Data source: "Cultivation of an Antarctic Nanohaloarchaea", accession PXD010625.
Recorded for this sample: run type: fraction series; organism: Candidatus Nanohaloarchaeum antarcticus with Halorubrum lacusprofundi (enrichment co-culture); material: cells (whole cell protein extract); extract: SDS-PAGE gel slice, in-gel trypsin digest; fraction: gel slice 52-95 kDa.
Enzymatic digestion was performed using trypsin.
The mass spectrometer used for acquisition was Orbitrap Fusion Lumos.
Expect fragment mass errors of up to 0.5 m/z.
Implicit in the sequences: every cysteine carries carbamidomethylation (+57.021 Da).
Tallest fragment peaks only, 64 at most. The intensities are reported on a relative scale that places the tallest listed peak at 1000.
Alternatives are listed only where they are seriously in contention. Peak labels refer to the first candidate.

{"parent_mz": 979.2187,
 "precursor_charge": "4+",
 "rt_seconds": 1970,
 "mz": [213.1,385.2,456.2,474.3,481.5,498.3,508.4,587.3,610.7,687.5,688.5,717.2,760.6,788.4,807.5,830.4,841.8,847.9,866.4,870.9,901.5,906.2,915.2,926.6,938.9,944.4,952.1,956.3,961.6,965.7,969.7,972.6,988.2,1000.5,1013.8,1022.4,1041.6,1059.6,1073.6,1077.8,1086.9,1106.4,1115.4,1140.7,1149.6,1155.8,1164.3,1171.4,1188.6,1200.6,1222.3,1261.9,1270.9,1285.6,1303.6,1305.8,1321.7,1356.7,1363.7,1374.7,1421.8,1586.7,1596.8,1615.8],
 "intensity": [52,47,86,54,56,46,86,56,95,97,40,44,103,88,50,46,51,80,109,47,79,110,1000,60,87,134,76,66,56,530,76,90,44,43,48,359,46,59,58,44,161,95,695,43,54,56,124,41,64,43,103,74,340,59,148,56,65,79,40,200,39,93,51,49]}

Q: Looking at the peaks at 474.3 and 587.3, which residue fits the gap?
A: The peaks are 113.0 apart, matching leucine or isoleucine (L/I) with residue mass 113.1.

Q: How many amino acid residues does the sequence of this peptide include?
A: The peptide is 37 residues long.

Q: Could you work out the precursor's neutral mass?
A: Mass (neutral) 3912.846 Da, computed as (m/z − 1.00728) × 4.

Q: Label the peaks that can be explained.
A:
ion	m/z
y4	508.4
y7	807.5
y9	961.6
y9^2	481.5
y11	1149.6
y14^2	760.6
y16^2	866.4
y17^2	915.2
y18^2	965.7
y19^2	1022.4
y20^2	1086.9
y21^2	1115.4
y23^2	1222.3
y24^2	1270.9
b5	474.3
b6	587.3
b9	944.4
b10	1073.6
b11	1188.6
b12	1303.6
b13	1374.7
b15	1586.7
b22^2	1140.7
y10-18	1000.5
y21-18^2	1106.4
y22-18^2	1155.8
b4-18	385.2
b5-18	456.2
b9-18	926.6
b12-18	1285.6
b13-18	1356.7
a8	788.4

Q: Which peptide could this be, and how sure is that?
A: {"[+42.0106]-SDASALTKQEDDAPDVGELTPPDRTLMGPGPSDVHPR": "secure, 99%"}

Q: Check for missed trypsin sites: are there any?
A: It contains 2, located after K8 and R24.

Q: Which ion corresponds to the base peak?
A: m/z 915.2 is assigned as y17^2, that is, the last 17 residues (PPDRTLMGPGPSDVHPR), charge 2+.

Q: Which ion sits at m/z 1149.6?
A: The m/z 1149.6 peak is y11, meaning the last 11 residues (MGPGPSDVHPR), charge 1+.

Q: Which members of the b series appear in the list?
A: b5, b6, b9, b10, b11, b12, b13, b15 and b22.